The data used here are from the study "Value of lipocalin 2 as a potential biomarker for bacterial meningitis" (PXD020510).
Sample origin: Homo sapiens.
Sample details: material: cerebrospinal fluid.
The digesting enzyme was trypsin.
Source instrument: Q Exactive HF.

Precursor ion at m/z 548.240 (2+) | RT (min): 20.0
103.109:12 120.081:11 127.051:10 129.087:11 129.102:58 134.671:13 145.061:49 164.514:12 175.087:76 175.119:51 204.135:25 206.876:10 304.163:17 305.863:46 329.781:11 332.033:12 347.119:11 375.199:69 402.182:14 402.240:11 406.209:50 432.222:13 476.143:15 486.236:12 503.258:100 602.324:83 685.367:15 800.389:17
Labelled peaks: 127.051 b2-H2O; 145.061 b2; 175.119 y1; 304.163 y2; 347.119 b4; 375.199 y3; 476.143 b5-H2O; 486.236 y4-NH3; 503.258 y4; 602.324 y5; 685.367 y6-CH4SO; 800.389 y7-CH4SO
Candidates: {"SGSDM(ox)VQAER": "firm, 99%"}
Elemental formula: C41H70N14O19S | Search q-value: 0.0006 | From protein: Complement C3 (C3, P01024) | Neutral mass: 1094.465 Da | Specificity: one end was not made by the enzyme | Order taken from the database: S1-G2, S3-D4